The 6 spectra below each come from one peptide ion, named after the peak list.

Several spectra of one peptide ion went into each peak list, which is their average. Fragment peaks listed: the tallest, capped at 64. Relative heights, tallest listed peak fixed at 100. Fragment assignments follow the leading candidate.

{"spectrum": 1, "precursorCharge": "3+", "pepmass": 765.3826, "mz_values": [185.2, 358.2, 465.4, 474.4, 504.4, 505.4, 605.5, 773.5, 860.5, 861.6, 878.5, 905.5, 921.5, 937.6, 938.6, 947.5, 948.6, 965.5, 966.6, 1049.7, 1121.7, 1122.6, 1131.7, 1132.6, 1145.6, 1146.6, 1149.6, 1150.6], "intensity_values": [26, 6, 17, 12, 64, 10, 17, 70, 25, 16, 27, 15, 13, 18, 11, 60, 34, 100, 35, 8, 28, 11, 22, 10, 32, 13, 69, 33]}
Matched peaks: y9++ or b9-H2O++ = 474.4; y4+ = 504.4; y4+ M+1 = 505.4; y5+ = 605.5; y7+ = 773.5; b8+ = 878.5; a9+ = 937.6; y9+ = 947.5; y9+ M+1 = 948.6; b9+ = 965.5; b9+ M+1 = 966.6; a11+ = 1121.7; b11-H2O+ = 1131.7; b11-H2O+ M+1 = 1132.6; y11+ = 1145.6; y11+ M+1 = 1146.6; b11+ = 1149.6; b11+ M+1 = 1150.6
Peptide: RPFSSTTTSPSPTSSPATPLM[Oxidation]K
Estimated probability: 0.90

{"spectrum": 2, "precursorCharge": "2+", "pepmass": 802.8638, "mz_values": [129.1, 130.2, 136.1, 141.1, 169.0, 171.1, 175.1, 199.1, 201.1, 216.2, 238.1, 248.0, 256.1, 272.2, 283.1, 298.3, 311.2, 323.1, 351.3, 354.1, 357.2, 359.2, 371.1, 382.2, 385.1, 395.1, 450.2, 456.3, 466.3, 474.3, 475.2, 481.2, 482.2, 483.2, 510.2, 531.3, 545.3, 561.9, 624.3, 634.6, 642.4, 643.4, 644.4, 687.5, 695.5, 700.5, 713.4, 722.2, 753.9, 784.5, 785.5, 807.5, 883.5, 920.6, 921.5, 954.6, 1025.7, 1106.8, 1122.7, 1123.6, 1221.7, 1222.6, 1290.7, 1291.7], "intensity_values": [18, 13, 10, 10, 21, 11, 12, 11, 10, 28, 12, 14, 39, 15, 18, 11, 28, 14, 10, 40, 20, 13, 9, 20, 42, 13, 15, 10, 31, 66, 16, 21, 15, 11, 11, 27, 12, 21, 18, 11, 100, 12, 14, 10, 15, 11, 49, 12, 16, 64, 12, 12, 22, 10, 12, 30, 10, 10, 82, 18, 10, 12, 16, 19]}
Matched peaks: y1-H2O+ = 129.1; b3-H3PO4+ = 256.1; b2+ = 283.1; b3+ = 354.1; b4-H3PO4+ = 385.1; y4-H2O+ = 456.3; y4+ = 474.3; y4+ M+1 = 475.2; b4+ = 483.2; y5+ = 545.3; y12++ = 561.9; b7-H3PO4+ = 624.3; y6+ = 642.4; y6+ M+1 = 643.4; y7+ = 713.4; b7+ = 722.2; precursor-H3PO4++ = 753.9; y8+ = 784.5; y8+ M+1 = 785.5; y9+ = 883.5; y10+ = 954.6; y11+ = 1025.7; y12+ = 1122.7; y12+ M+1 = 1123.6
Peptide: S[Phospho]DAEPAAVAAPAPETK
Estimated probability: 0.99

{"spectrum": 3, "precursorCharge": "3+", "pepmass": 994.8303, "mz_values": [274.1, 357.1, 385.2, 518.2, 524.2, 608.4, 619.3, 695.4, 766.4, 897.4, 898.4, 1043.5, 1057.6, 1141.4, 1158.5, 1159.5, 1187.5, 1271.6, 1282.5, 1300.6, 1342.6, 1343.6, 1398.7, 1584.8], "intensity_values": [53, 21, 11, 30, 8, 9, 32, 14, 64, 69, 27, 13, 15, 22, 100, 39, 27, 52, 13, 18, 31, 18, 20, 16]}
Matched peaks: y2+ = 274.1; b4+ = 357.1; y3-H2O+ = 385.2; y4+ = 518.2; y5+ = 619.3; y6+ = 766.4; y7+ = 897.4; y7+ M+1 = 898.4; b20++ or a11+ = 1043.5; y9-NH3+ = 1141.4; y9+ = 1158.5; y9+ M+1 = 1159.5; y10+ = 1271.6; y11+ = 1342.6; y11+ M+1 = 1343.6; b14+ = 1398.7; y13+ = 1584.8
Peptide: VLGSLSSSPDQDIVLEALNFMFTDEVR
Estimated probability: 0.90

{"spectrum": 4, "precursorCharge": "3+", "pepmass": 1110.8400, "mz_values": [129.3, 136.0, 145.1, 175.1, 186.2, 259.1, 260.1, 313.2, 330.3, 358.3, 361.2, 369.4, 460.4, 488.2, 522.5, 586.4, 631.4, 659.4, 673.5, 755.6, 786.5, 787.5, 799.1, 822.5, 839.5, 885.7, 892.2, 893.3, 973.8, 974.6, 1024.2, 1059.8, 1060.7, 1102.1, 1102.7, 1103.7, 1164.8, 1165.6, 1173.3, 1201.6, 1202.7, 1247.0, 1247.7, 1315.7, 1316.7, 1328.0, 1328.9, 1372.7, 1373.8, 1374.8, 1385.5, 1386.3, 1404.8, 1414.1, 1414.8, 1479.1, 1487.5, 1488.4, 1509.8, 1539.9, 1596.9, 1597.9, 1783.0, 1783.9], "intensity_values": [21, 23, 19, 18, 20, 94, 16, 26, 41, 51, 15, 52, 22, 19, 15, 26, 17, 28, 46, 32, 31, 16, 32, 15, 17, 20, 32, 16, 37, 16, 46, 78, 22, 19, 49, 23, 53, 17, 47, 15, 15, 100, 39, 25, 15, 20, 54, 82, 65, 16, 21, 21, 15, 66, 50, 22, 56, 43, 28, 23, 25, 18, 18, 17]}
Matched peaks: Y immonium = 136.0; b2+ = 145.1; y1+ = 175.1; b3+ = 259.1; b4+ = 358.3; y3+ = 369.4; b5-NH3+ = 488.2; y5+ = 586.4; b7-NH3+ = 659.4; y6+ = 673.5; y15++ = 755.6; y7+ = 786.5; y7+ M+1 = 787.5; y16++ = 799.1; b8-NH3+ = 822.5; b8+ = 839.5; y8+ = 885.7; y18++ = 892.2; y19++ = 973.8; y20++ = 1024.2; y21++ = 1059.8; y10+ = 1102.7; y10+ M+1 = 1103.7; y23++ = 1173.3; y11+ = 1201.6; y24++ = 1247.0; y13+ = 1315.7; y13+ M+1 = 1316.7; y25++ = 1328.0; y14+ = 1372.7; y14+ M+1 = 1373.8; y26++ = 1385.5; y27-H2O++ = 1404.8; y27++ = 1414.1; y28++ = 1487.5; y15+ = 1509.8; y16+ = 1596.9; y16+ M+1 = 1597.9; y18+ = 1783.0; y18+ M+1 = 1783.9
Peptide: SGNVFGNYFQVATYGESHGGGVGC[Carbamidomethyl]VISGC[Carbamidomethyl]PPR
Estimated probability: 0.99

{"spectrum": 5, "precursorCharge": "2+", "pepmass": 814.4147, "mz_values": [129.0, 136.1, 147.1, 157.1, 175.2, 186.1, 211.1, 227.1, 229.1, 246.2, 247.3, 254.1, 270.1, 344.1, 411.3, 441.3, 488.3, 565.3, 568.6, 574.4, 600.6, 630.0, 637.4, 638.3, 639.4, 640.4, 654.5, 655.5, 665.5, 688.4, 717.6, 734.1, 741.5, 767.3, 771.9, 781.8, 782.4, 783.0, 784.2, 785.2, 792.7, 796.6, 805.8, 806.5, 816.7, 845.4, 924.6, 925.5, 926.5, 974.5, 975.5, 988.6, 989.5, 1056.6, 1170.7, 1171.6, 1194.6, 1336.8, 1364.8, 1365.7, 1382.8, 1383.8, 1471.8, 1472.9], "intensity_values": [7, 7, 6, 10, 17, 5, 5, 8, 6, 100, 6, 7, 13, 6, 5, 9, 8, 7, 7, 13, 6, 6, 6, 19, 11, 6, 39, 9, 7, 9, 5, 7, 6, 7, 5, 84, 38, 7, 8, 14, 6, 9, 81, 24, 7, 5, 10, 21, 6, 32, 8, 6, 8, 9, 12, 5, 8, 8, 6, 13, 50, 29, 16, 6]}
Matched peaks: a1+ = 129.0; y1-H2O+ = 157.1; y1+ = 175.2; y2-NH3+ = 229.1; y2+ = 246.2; b2+ = 254.1; y3-NH3+ = 344.1; y4-NH3+ = 441.3; b6-NH3+ = 637.4; b6+ = 654.5; b6+ M+1 = 655.5; b7+ = 741.5; precursor-H2O++ = 805.8; b9+ = 925.5; b9+ M+1 = 926.5; y9+ = 974.5; y9+ M+1 = 975.5; b10+ = 1056.6; b11+ = 1170.7; b11+ M+1 = 1171.6; b13-H2O+ = 1364.8; b13-NH3+ = 1365.7; b13+ = 1382.8; b13+ M+1 = 1383.8; y14+ = 1471.8; y14+ M+1 = 1472.9
Peptide: RPITADSALMNPDAR
Estimated probability: 0.99

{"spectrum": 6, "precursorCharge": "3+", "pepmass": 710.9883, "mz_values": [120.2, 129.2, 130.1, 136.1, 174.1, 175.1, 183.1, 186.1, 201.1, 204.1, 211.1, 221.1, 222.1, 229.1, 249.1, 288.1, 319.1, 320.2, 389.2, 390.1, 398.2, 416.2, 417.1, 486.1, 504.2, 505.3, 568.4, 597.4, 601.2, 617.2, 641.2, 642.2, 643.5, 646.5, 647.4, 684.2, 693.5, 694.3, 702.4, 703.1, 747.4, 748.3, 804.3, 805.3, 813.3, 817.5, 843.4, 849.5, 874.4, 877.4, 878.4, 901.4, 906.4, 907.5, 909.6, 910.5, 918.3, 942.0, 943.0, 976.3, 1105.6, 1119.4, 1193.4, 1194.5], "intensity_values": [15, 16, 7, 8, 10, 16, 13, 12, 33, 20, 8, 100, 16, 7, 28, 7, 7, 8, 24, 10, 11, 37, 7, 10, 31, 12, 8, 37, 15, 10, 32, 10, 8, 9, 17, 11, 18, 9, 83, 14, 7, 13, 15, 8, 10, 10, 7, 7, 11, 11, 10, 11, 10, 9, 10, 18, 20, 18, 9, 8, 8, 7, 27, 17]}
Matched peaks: F immonium = 120.2; y1-H2O+ = 129.2; y2-H2O+ = 186.1; y2+ = 204.1; a2+ = 221.1; b2+ = 249.1; y3+ = 319.1; b3+ = 320.2; y4-H2O+ = 398.2; y4+ = 416.2; y6+ = 601.2; y11++ = 617.2; y13++ = 747.4; y7+ = 748.3; y8+ = 877.4; y16++ = 906.4; y17++ = 942.0; y9+ = 976.3; y10+ = 1105.6
Peptide: TFANGM[Oxidation]M[Oxidation]IQEVEM[Oxidation]GKPDGK
Estimated probability: 0.99

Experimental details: The sample derives from Zea mays. For these spectra the fragmentation method was HCD. Fragment masses are of low resolution, good to about 0.5 m/z.